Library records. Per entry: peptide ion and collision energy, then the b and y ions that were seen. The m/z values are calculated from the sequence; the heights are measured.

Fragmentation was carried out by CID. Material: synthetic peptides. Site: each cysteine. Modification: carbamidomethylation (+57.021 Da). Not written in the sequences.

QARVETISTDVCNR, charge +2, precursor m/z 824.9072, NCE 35
548.261; 999 = y4
1101.553; 885 = b10
1065.499; 215 = y9
851.368; 171 = y7
798.447; 139 = b7
584.315; 121 = b5
1293.610; 86 = y11
1194.542; 74 = y10
760.878; 72 = y13++
725.359; 69 = y12++
964.452; 66 = y8
1200.622; 66 = b11
663.288; 57 = y5
764.336; 55 = y6
1474.695; 36 = b13
356.204; 36 = b3
986.527; 35 = b9
885.479; 33 = b8
449.193; 33 = y3
455.272; 28 = b4
685.363; 27 = b6
551.280; 24 = b10++
1360.653; 19 = b12
289.162; 17 = y2
647.309; 15 = y11++
600.815; 14 = b11++
533.253; 14 = y9++
493.767; 11 = b9++
426.187; 10 = y7++
443.243; 4 = b8++
1449.711; 1 = y12

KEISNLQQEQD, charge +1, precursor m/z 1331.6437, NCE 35
1198.606; 999 = b10
1070.548; 900 = b9
941.505; 517 = b8
813.446; 405 = b7
685.388; 269 = b6
1074.506; 91 = y9
1203.549; 72 = y10
961.422; 69 = y8
760.347; 68 = y6
572.304; 61 = b5
519.205; 57 = y4
647.263; 50 = y5
874.390; 36 = y7
458.261; 5 = b4
371.229; 5 = b3
391.146; 5 = y3

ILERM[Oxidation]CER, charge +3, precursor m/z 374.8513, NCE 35
448.689; 999 = y6++
505.231; 541 = y7++
356.218; 283 = b3
175.119; 185 = y1
227.175; 125 = b2
330.181; 55 = b5++
304.162; 54 = y2
512.319; 42 = b4
384.168; 30 = y5++
306.117; 30 = y4++
232.600; 17 = y3++
611.228; 2 = y4
819.385; 1 = b6

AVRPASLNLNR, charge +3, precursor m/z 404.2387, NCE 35
348.214; 999 = b7++
516.289; 852 = y4
175.119; 376 = y1
520.802; 317 = y9++
258.648; 291 = y4++
289.162; 215 = y2
461.777; 164 = b9++
695.420; 151 = b7
582.336; 135 = b6
327.214; 107 = b3
315.190; 104 = y5++
442.751; 93 = y8++
518.799; 84 = b10++
171.113; 82 = b2
358.706; 73 = y6++
495.304; 54 = b5
201.627; 53 = y3++
291.672; 45 = b6++
248.156; 25 = b5++
570.336; 21 = y10++
809.463; 19 = b8
629.373; 15 = y5
424.267; 10 = b4
402.246; 5 = y3
716.405; 4 = y6
164.111; 2 = b3++
145.085; 2 = y2++